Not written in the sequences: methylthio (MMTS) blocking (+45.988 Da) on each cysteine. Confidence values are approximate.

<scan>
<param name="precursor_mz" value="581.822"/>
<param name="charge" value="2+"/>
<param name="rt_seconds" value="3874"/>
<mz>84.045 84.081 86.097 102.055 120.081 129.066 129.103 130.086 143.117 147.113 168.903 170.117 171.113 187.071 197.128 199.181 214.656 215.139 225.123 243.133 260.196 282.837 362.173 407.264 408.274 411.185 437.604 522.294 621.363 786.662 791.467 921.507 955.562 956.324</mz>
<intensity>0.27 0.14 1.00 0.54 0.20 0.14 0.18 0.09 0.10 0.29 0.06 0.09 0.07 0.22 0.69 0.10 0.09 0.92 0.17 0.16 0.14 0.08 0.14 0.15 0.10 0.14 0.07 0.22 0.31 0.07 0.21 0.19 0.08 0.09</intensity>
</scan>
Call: EIEGIVDFLK
Estimated confidence: 99%
Alternative assignments: none
Modified residues: none
Molecular formula: C54H87N11O17
Theoretical neutral mass: 1161.6281 Da
Intensity explained: 75%
Backbone bonds with an ion: 7 of 9
Order taken from the database: E1-I2, G4-I5
Interpreted peaks: 147.113 is y1, 260.196 is y2, 407.264 is y3, 522.294 is y4, 621.363 is y5, 791.467 is y7, 243.133 is b2, 129.103 is y1-H2O, 130.086 is y1-NH3, 225.123 is b2-H2O, 411.185 is b4-H2O, 102.055 is a1, 215.139 is a2, 143.117 is int(GI-CO), 171.113 is int(GI), 187.071 is int(EG), 362.173 is int(VDF), 84.045 is imm(E-H2O), 84.081 is imm(K-NH3), 86.097 is imm(L/I), 120.081 is imm(F)

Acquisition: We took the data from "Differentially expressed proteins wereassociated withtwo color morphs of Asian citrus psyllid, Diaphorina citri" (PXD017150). The specimen is from Diaphorina citri. Digestion enzyme: trypsin. Instrument = Q Exactive.